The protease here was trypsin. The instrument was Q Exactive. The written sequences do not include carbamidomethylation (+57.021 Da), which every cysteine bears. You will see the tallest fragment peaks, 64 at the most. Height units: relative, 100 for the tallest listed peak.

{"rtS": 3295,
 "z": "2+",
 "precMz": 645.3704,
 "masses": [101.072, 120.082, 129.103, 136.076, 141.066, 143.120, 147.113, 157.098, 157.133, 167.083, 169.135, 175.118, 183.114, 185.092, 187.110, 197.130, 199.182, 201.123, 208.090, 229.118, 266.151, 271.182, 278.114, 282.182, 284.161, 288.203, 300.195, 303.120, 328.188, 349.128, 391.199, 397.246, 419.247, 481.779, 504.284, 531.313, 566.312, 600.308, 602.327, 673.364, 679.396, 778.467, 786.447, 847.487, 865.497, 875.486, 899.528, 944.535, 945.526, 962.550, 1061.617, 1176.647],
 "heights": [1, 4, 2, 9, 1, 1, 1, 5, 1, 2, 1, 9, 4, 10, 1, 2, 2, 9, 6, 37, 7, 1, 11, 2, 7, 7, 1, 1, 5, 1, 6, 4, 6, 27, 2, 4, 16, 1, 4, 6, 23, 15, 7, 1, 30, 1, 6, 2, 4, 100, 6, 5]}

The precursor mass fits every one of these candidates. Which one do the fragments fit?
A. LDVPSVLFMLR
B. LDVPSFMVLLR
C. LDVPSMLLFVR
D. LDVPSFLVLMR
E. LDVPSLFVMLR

A, i.e. LDVPSVLFMLR.

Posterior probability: 0.99
Annotation: [(175.118, "y1"), (288.203, "y2"), (419.247, "y3"), (566.312, "y4"), (679.396, "y5"), (778.467, "y6"), (865.497, "y7"), (962.550, "y8"), (481.779, "y8 2+"), (1061.617, "y9"), (531.313, "y9 2+"), (1176.647, "y10"), (229.118, "b2"), (328.188, "b3"), (847.487, "y7-H2O"), (944.535, "y8-H2O"), (945.526, "y8-NH3"), (201.123, "a2"), (300.195, "a3"), (157.098, "int. PS-CO"), (167.083, "int. PS-H2O"), (169.135, "int. VP-CO"), (185.092, "int. PS"), (187.110, "int. SV"), (197.130, "int. VP"), (266.151, "int. VPS-H2O"), (284.161, "int. VPS"), (397.246, "int. PSVL"), (120.082, "immonium F")]